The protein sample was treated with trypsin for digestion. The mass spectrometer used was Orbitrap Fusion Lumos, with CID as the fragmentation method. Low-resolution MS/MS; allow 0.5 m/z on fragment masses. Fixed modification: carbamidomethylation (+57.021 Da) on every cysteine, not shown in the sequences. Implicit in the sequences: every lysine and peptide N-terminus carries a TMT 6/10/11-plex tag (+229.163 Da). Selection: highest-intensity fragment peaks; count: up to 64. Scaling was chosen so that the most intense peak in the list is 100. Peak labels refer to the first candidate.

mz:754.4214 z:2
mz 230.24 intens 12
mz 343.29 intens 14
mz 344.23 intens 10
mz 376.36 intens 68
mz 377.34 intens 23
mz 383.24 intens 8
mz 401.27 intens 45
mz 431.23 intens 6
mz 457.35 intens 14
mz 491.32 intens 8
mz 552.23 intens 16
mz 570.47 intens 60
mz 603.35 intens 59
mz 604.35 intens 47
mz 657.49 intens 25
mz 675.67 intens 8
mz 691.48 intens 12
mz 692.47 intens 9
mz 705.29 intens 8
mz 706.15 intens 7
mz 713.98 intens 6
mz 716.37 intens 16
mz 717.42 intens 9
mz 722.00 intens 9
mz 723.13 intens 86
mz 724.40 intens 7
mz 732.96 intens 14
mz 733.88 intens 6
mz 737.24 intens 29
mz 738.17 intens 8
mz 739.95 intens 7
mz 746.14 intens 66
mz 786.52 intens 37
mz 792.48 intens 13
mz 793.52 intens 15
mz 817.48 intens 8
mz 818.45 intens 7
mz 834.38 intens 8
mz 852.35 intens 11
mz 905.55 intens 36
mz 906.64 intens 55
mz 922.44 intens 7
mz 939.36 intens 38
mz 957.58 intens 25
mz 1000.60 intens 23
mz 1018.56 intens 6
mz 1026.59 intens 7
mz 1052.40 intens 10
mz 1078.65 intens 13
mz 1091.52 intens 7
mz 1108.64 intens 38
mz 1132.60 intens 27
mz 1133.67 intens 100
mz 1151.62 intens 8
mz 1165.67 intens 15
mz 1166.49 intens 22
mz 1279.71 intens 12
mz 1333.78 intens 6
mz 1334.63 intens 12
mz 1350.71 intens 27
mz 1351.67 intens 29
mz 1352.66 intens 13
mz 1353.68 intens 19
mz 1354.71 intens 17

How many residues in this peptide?
The peptide is 10 residues long.

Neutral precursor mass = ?
The neutral mass is 1506.828 Da, from (m/z − 1.00728) × 2.

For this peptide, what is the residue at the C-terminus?
Lysine [K].

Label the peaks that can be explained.
y1 (376.36) | y2 (491.32) | y4 (691.48) | y5 (792.48) | y6 (905.55) | b1 (344.23) | b2 (431.23) | b4 (603.35) | b5 (716.37) | b6 (817.48) | b9 (1132.60) | b8-NH3 (1000.60) | y1 isotope (377.34) | b5 isotope (717.42)

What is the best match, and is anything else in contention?
NSGDITSLDK
Confidence: firm, 99%

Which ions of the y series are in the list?
y1, y2, y4, y5 and y6.

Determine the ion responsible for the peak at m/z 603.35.
Peak m/z 603.35 -> b4: the first 4 residues (NSGD), charge 1+.

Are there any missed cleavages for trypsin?
No site was missed.

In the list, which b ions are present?
b1, b2, b4, b5, b6 and b9.